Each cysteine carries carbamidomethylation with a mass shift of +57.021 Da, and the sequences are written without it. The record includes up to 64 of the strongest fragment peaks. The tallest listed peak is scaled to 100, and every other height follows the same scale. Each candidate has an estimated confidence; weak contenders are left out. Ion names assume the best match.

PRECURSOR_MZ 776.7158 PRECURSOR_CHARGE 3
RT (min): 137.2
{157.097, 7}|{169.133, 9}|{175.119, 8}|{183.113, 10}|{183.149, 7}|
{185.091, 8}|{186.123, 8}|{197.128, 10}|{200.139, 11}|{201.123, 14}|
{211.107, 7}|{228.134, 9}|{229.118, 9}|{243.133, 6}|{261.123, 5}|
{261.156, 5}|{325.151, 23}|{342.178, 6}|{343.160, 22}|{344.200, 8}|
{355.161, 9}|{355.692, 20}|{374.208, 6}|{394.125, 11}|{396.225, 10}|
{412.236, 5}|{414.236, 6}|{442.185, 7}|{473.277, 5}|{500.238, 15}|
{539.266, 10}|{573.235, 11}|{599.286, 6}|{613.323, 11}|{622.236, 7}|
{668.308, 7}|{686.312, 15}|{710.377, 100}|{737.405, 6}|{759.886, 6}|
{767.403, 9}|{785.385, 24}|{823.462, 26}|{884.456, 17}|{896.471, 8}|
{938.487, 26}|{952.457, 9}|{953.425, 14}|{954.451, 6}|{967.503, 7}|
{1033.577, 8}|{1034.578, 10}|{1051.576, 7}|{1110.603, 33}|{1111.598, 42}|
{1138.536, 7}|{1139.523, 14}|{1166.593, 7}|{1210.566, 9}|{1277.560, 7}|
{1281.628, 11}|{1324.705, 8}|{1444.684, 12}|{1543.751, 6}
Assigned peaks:
  175.119 y1
  500.238 y4
  613.323 y5
  710.377 y6
  355.692 y6++
  823.462 y7
  412.236 y7++
  938.487 y8
  1051.576 y9
  1166.593 y10
  1281.628 y11
  1444.684 y12
  1543.751 y13
  185.091 b2
  442.185 b4
  573.235 b5
  686.312 b6
  785.385 b7
  884.456 b8
  1277.560 b11
  1033.577 y9-H2O
  668.308 b6-H2O
  157.097 a2
  201.123 internal-DL-CO
  229.118 internal-DL
  344.200 internal-MIV
  355.161 internal-PEQ
  394.125 internal-YDD
  599.286 internal-PEQMI
Proposed sequence: SPEQMIVVYDDLDLPLGHMR
Assignment confidence: confident
Modified residues: none | Precursor error: -1.5 ppm | Share of listed intensity explained: 53% | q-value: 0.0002 | Protein: Peptidyl-tRNA hydrolase (pth, O66677) | Neutral mass: 2327.126 Da | Termini: one end was not made by the enzyme | Residues the ladder does not order: S1-P2, E3-Q4, G17-M19

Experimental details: Organism(s): Aquifex aeolicus. The proteins were cleaved with trypsin. Tandem mass spectra were obtained on Q Exactive by means of HCD fragmentation.